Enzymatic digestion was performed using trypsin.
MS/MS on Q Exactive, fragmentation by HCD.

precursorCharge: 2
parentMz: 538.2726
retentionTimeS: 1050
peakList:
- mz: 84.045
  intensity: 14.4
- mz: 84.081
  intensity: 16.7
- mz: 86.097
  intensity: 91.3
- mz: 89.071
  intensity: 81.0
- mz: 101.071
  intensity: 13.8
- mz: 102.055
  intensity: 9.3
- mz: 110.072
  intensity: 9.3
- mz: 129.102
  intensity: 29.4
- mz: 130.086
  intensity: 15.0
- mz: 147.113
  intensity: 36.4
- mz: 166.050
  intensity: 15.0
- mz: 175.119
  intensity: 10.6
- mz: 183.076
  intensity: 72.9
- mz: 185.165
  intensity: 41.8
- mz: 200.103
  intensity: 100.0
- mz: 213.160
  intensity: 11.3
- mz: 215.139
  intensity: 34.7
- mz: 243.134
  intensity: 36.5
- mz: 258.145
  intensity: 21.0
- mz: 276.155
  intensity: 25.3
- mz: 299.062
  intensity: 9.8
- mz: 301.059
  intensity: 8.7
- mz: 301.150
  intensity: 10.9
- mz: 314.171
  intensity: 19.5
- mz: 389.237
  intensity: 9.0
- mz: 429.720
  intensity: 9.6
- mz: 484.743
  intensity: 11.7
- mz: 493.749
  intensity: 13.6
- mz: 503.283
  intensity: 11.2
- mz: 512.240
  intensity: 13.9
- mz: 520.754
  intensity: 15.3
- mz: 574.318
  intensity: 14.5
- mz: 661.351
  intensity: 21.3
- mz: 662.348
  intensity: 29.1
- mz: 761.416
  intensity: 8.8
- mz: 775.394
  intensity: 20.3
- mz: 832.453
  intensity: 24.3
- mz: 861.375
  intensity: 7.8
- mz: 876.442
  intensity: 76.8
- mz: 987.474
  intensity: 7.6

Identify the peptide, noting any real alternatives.
1. AQTNSANLEK - very strong

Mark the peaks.
84.045,imm(E-H2O)
84.081,imm(K-NH3)
86.097,imm(L/I)
101.071,imm(Q)
102.055,imm(E)
129.102,y1-H2O
130.086,y1-NH3
147.113,y1
183.076,b2-NH3
200.103,b2
215.139,int LE-CO
243.134,int LE
258.145,y2-H2O
276.155,y2
301.150,b3
389.237,y3
429.720,y8-H2O^2+
493.749,y9-H2O^2+
503.283,y4
574.318,y5
661.351,y6
775.394,y7
876.442,y8
987.474,y9-NH3

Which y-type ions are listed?
y1, y2, y3, y4, y5, y6, y7 and y8.

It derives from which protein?
Myosin heavy chain (PLOB_00043464, A0ABN8PK59), residues 1423 to 1432.

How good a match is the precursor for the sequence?
Calculated m/z 538.2726 implies an error of +0.1 ppm.